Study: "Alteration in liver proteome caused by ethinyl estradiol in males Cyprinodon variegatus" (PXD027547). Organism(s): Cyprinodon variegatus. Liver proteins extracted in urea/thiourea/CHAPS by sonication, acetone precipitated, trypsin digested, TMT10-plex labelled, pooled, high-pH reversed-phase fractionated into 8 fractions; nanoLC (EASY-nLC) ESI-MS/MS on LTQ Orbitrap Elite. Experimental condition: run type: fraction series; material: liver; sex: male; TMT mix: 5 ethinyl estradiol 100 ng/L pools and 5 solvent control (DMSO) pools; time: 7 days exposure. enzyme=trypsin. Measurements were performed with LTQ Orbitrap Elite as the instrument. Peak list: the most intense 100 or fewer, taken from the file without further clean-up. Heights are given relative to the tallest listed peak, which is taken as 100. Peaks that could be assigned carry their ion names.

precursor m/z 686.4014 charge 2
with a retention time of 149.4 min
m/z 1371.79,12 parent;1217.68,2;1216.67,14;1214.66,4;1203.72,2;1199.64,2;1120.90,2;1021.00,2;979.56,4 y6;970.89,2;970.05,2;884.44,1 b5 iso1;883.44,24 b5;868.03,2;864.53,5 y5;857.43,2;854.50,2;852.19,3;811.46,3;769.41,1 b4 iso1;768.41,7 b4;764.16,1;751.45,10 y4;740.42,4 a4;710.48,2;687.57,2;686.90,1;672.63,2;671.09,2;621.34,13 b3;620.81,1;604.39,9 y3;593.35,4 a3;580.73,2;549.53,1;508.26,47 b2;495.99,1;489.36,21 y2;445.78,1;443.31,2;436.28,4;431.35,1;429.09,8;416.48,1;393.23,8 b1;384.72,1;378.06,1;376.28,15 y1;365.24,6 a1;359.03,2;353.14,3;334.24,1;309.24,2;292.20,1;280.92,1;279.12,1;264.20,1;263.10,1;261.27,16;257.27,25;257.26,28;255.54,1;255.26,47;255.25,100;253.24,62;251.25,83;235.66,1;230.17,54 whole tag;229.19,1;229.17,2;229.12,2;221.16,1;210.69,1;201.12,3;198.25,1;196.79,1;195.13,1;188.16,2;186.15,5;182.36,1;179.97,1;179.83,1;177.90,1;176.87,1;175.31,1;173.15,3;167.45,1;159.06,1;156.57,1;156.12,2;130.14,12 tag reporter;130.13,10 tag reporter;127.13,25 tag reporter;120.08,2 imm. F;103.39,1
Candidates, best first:
#1 (tmt)-YDIFDLK(tmt): 99%
Chemical formula: C60[13C]8H104N10[15N]2O17 | Theoretical neutral mass: 1370.7851 Da | Explained intensity: 37% | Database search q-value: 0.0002 | Stretches of unproven order: none